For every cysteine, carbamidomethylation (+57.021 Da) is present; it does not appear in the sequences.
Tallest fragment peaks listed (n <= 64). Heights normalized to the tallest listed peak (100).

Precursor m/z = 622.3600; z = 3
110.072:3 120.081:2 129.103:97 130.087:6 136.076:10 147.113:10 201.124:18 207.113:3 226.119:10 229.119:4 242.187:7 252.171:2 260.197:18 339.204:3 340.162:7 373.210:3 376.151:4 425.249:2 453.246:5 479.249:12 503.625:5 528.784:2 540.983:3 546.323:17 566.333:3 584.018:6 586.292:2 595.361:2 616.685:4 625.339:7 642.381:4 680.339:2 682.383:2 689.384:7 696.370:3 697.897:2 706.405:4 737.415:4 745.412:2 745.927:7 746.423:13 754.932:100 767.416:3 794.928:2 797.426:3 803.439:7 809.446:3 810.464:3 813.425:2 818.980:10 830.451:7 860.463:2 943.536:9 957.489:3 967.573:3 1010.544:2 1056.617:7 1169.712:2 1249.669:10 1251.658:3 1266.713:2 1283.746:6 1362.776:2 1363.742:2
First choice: DLKPQNLLINRNGELK
Conf.: confident
Chemical formula: C81H141N25O25
Share of listed intensity explained: 80%
From protein: Cyclin-dependent kinase 5 (CDK5, Q00535)
Protein positions: 126-141
Species: Homo sapiens
Measured neutral mass: 1864.058 Da
Order not fixed by the main ion series: N10-E14
What each peak is: 147.113 (y(1) +K); 260.197 (y(2) +L); 830.451 (y(7)); 943.536 (y(8) +I); 1056.617 (y(9) +L); 1169.712 (y(10) +L); 1283.746 (y(11) +N); 642.381 (y(11)(2+)); 706.405 (y(12)(2+) +Q); 754.932 (y(13)(2+) +P); 503.625 (y(13)(3+)); 818.980 (y(14)(2+) +K); 546.323 (y(14)(3+)); 584.018 (y(15)(3+) +L); 229.119 (b(2) +DL); 696.370 (b(6)); 809.446 (b(7) +L); 803.439 (b(14)(2+)); 129.103 (y(1)-H2O); 130.087 (y(1)-NH3); 242.187 (y(2)-H2O); 813.425 (y(7)-NH3); 1266.713 (y(11)-NH3); 697.897 (y(12)-NH3(2+)); 745.927 (y(13)-H2O(2+)); 746.423 (y(13)-NH3(2+)); 810.464 (y(14)-NH3(2+)); 339.204 (b(3)-H2O); 566.333 (b(10)-H2O(2+)); 794.928 (b(14)-NH3(2+)); 201.124 (a(2)); 616.685 (p-NH3(3+)); 226.119 (PQ internal); 340.162 (PQN internal); 453.246 (PQNL internal)

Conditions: Species of origin: Homo sapiens. The digest was prepared with trypsin. Fragmentation method: HCD.